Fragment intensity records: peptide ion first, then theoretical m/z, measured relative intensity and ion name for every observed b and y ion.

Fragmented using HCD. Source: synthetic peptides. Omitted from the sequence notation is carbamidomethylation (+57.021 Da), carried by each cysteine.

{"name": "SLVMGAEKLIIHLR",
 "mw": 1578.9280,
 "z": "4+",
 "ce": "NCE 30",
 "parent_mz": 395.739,
 "peaks": [[175.119,17,"y1+"],[201.123,29,"b2+"],[213.135,6,"y3++"],[269.677,4,"y4++"],[288.203,14,"y2+"],[364.901,2,"y9+++"],[382.761,3,"y6++"],[383.908,8,"y10+++"],[425.262,41,"y3+"],[427.588,10,"y11+++"],[446.808,18,"y7++"],[511.329,9,"y8++"],[538.346,55,"y4+"],[546.848,11,"y9++"],[575.359,100,"y10++"],[640.879,65,"y11++"],[651.430,70,"y5+"],[764.514,70,"y6+"],[892.609,17,"y7+"],[1021.652,6,"y8+"],[1149.710,3,"y10+"]]}

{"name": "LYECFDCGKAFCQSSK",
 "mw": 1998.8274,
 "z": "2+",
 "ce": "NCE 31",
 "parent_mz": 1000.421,
 "peaks": [[147.113,8,"y1+"],[234.145,21,"y2+"],[277.155,45,"b2+"],[321.177,37,"y3+"],[406.197,19,"b3+"],[449.235,16,"y4+"],[566.228,11,"b4+"],[586.763,10,"y10++"],[609.266,44,"y5+"],[644.276,2,"y11++"],[713.296,7,"b5+"],[717.811,13,"y12++"],[756.334,37,"y6+"],[797.826,81,"y13++"],[827.372,54,"y7+"],[828.323,17,"b6+"],[840.336,5,"b13++"],[862.347,100,"y14++"],[943.879,58,"y15++"],[955.467,17,"y8+"],[988.354,7,"b7+"],[1012.488,36,"y9+"],[1172.519,53,"y10+"],[1244.507,17,"b10+"],[1287.546,45,"y11+"],[1391.576,12,"b11+"],[1434.614,29,"y12+"],[1551.607,3,"b12+"],[1594.645,13,"y13+"],[1679.665,2,"b13+"],[1723.687,10,"y14+"]]}

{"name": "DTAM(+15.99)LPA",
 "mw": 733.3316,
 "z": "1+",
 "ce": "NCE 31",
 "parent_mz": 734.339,
 "peaks": [[187.108,31,"y2+"],[288.119,36,"b3+"],[300.192,11,"y3+"],[435.154,100,"b4+"],[548.238,8,"b5+"]]}

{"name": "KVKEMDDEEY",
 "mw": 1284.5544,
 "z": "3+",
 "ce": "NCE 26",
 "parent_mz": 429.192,
 "peaks": [[182.081,100,"y1+"],[228.171,6,"b2+"],[356.266,2,"b3+"],[366.191,3,"b6++"],[423.705,33,"b7++"],[485.308,4,"b4+"],[488.226,37,"b8++"],[552.747,45,"b9++"],[616.349,4,"b5+"],[731.376,12,"b6+"],[846.403,9,"b7+"],[975.445,18,"b8+"]]}

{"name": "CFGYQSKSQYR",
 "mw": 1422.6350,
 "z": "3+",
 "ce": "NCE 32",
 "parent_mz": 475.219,
 "peaks": [[175.119,33,"y1+"],[308.106,8,"b2+"],[338.182,13,"y2+"],[341.188,6,"y5++"],[365.128,15,"b3+"],[384.704,10,"y6++"],[448.733,15,"y7++"],[528.191,4,"b4+"],[530.265,18,"y8++"],[553.273,100,"y4+"],[558.775,92,"y9++"],[632.309,34,"y10++"],[681.368,30,"y5+"],[768.400,68,"y6+"],[896.458,17,"y7+"]]}

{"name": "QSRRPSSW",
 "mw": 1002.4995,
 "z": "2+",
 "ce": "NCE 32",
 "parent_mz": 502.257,
 "peaks": [[205.097,83,"y1+"],[264.654,14,"b4++"],[292.129,66,"y2+"],[356.696,21,"b6++"],[400.212,100,"b7++"],[438.228,14,"y7++"],[476.214,28,"y4+"],[528.300,24,"b4+"],[632.315,24,"y5+"],[875.448,28,"y7+"]]}

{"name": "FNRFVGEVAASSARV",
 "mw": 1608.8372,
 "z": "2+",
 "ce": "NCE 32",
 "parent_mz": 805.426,
 "peaks": [[262.119,16,"b2+"],[345.224,10,"y3+"],[418.220,50,"b3+"],[475.248,13,"b8++"],[510.767,9,"b9++"],[519.289,15,"y5+"],[546.285,10,"b10++"],[565.288,14,"b4+"],[590.326,19,"y6+"],[661.363,40,"y7+"],[664.357,16,"b5+"],[674.870,24,"y13++"],[731.892,8,"y14++"],[746.886,93,"b14++"],[760.431,45,"y8+"],[850.421,52,"b7+"],[889.474,11,"y9+"],[946.495,100,"y10+"],[949.489,23,"b8+"],[1020.526,27,"b9+"],[1045.564,49,"y11+"],[1091.563,32,"b10+"],[1178.595,19,"b11+"],[1192.632,62,"y12+"],[1336.664,15,"b13+"]]}

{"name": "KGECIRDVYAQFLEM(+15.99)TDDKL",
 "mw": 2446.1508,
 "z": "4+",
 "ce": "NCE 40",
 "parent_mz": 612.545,
 "peaks": [[132.102,39,"y1+"],[186.124,6,"b2+"],[260.197,45,"y2+"],[315.166,6,"b3+"],[375.224,35,"y3+"],[430.208,41,"b7++"],[479.742,43,"b8++"],[490.251,22,"y4+"],[561.274,80,"b9++"],[588.281,16,"b5+"],[591.298,24,"y5+"],[596.793,90,"b10++"],[660.822,100,"b11++"],[734.356,16,"b12++"],[738.334,20,"y6+"],[859.409,10,"b7+"],[867.376,20,"y7+"],[958.477,14,"b8+"],[980.461,8,"y8+"],[1121.541,8,"b9+"],[1192.578,29,"b10+"],[1320.636,10,"b11+"]]}

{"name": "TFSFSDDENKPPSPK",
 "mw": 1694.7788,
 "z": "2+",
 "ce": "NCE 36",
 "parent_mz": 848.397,
 "peaks": [[147.113,3,"y1+"],[244.166,21,"y2+"],[249.123,26,"b2+"],[331.198,7,"y3+"],[336.155,12,"b3+"],[428.250,9,"y4+"],[506.259,2,"y9++"],[525.303,100,"y5+"],[607.288,3,"y11++"],[653.398,6,"y6+"],[680.823,2,"y12++"],[724.339,3,"y13++"],[767.441,5,"y7+"],[896.484,5,"y8+"],[1011.511,5,"y9+"],[1126.537,7,"y10+"],[1213.570,13,"y11+"],[1360.638,3,"y12+"],[1447.670,6,"y13+"]]}

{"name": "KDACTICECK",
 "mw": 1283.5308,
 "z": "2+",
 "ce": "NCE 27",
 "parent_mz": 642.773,
 "peaks": [[147.113,21,"y1+"],[244.129,27,"b2+"],[307.143,76,"y2+"],[315.166,15,"b3+"],[436.186,15,"y3+"],[475.197,11,"b4+"],[485.693,1,"y7++"],[489.705,1,"b8++"],[576.245,9,"b5+"],[596.217,54,"y4+"],[689.329,29,"b6+"],[709.301,21,"y5+"],[810.348,33,"y6+"],[849.359,14,"b7+"],[970.379,28,"y7+"],[978.402,45,"b8+"],[1041.416,56,"y8+"],[1138.433,22,"b9+"],[1156.443,100,"y9+"]]}

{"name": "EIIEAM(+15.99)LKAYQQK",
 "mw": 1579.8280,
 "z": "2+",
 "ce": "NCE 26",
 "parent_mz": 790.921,
 "peaks": [[147.113,16,"y1+"],[243.134,51,"b2+"],[275.171,23,"y2+"],[356.218,19,"b3+"],[403.230,19,"y3+"],[485.261,21,"b4+"],[548.795,23,"y9++"],[556.298,9,"b5+"],[566.293,23,"y4+"],[613.316,23,"y10++"],[637.330,35,"y5+"],[669.858,100,"y11++"],[703.333,21,"b6+"],[717.869,2,"b12++"],[726.400,14,"y12++"],[765.425,28,"y6+"],[816.417,14,"b7+"],[878.509,23,"y7+"],[944.512,5,"b8+"],[1015.549,14,"b9+"],[1025.545,30,"y8+"],[1096.582,37,"y9+"],[1178.613,14,"b10+"],[1225.625,42,"y10+"],[1306.671,14,"b11+"],[1338.709,14,"y11+"]]}

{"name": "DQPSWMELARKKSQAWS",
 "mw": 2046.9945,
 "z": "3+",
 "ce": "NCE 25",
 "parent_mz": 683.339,
 "peaks": [[106.050,1,"y1+"],[244.093,32,"b2+"],[717.880,3,"y12++"],[810.919,4,"y13++"],[854.435,6,"y14++"],[902.962,100,"y15++"]]}